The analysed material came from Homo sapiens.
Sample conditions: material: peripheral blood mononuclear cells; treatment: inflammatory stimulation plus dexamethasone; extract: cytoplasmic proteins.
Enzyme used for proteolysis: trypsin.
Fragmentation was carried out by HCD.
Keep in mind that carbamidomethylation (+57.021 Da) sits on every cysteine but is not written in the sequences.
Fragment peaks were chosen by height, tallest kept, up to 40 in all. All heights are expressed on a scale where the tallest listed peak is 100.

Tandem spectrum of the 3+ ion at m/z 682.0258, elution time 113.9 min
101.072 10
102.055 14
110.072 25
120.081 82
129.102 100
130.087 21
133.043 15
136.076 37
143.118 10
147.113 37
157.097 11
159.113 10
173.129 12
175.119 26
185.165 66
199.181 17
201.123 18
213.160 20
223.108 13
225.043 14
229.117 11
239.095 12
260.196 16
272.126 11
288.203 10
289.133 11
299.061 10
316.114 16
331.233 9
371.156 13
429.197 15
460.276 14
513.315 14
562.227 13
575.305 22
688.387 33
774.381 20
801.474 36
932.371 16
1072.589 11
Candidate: VICKSDAPTGDVLLDEALK
P(correct): 99%
PTMs: only the fixed ones | Elemental formula: C88H150N22O31S | Error: -0.1 ppm | Backbone bonds with an ion: 10 of 18 | Source protein: Golgi phosphoprotein 3 (GOLPH3, Q9H4A6) | Position in protein: 120-138 | Taxon: Homo sapiens | Precursor neutral mass: 2043.056 Da | Order not shown by the fragments: V1-I2, C3-A7, P8-T9, G10-V12
Peak identities: y1 (147.113) | y2 (260.196) | y3 (331.233) | y4 (460.276) | y5 (575.305) | y6 (688.387) | y7 (801.474) | y10 (1072.589) | b2 (213.160) | b7 (774.381) | y1-H2O (129.102) | y1-NH3 (130.087) | a2 (185.165) | internal GDV (272.126) | internal DEA (316.114) | internal SDAP (371.156) | internal LDEA (429.197) | E immonium (102.055) | C(cam) immonium (133.043)